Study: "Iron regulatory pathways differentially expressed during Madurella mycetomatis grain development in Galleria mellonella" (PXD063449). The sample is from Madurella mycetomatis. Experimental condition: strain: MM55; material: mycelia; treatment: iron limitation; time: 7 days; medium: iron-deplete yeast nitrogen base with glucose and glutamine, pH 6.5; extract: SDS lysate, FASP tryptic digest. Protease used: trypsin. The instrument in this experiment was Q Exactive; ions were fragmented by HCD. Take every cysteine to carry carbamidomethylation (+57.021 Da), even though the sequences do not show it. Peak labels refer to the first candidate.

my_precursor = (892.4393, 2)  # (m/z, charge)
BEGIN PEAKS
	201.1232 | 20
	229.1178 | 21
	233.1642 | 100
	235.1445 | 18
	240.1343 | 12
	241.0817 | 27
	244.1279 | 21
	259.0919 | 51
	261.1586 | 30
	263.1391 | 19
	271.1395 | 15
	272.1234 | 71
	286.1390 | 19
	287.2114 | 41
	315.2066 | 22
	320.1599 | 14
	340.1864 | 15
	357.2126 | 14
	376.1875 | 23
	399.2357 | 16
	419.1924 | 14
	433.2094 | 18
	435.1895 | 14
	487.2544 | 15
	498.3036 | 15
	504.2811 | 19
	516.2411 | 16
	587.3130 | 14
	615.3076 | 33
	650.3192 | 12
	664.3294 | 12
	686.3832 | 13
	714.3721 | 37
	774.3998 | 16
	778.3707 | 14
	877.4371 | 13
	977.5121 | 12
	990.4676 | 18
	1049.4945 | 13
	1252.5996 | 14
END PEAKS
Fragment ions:
774.3998 → y(7)
990.4676 → y(9) +SE
1252.5996 → y(11) +YV
261.1586 → b(2) +FL
376.1875 → b(3) +D
433.2094 → b(4) +G
259.0919 → y(2)-H2O
233.1642 → a(2)
271.1395 → internal GNV
272.1234 → internal DGV
286.1390 → internal LDG
320.1599 → internal GVY
399.2357 → internal KGNV
435.1895 → internal DGVY
Peptide: FLDGVYVSEKGNVVEE (prob. 90%)
Mods: none | Molecular formula: C80H122N18O28 | Calculated mass: 1782.8676 Da | Error: -2.0 ppm | Intensity explained: 46% | Bond coverage: 6 of 15 | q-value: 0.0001 | Protein: Large ribosomal subunit protein uL6 alpha-beta domain-containing protein (MMYC01_203019, A0A175W821) | Organism: Madurella mycetomatis | Observed mass: 1782.864 Da | Residues whose order the peaks leave open: F1-L2, Y6-V7, S8-E9, K10-E16